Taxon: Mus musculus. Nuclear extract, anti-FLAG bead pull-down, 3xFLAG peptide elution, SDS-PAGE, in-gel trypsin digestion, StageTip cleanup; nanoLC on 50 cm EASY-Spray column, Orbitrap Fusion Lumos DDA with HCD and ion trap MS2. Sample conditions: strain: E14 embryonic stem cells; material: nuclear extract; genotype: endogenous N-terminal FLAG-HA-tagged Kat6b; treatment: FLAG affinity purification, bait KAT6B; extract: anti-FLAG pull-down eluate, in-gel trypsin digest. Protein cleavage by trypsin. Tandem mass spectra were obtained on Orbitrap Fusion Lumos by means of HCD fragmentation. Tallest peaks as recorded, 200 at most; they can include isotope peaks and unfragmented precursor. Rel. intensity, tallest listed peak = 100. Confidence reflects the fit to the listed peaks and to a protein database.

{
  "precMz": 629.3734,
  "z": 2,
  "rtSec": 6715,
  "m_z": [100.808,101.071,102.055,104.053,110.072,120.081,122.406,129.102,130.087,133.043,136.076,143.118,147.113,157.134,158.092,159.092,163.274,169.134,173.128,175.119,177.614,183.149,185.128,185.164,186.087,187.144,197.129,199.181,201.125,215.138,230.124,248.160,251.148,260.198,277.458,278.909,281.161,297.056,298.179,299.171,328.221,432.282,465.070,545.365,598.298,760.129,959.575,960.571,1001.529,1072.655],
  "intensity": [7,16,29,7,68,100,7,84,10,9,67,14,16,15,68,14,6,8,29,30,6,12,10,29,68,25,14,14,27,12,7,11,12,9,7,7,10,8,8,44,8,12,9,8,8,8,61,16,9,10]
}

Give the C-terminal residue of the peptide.
Lysine, K.

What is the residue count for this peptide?
12 residues.

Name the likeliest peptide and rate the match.
NAIAETIIALTK (0.99)

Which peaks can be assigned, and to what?
102.055 = E immonium, 129.102 = y1-H2O, 130.087 = y1-NH3, 147.113 = y1, 158.092 = a2, 186.087 = b2, 248.160 = y2, 281.161 = b3-H2O, 299.171 = b3, 328.221 = TII internal, 432.282 = y4, 545.365 = y5, 959.575 = y9, 960.571 = y9 isotope, 1072.655 = y10

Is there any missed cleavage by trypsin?
Missed cleavages: none.

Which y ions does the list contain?
y1, y2, y4, y5, y9 and y10.

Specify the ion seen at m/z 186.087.
It is b2 at m/z 186.087: the first 2 residues (NA), charge 1+.

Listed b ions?
b2 and b3.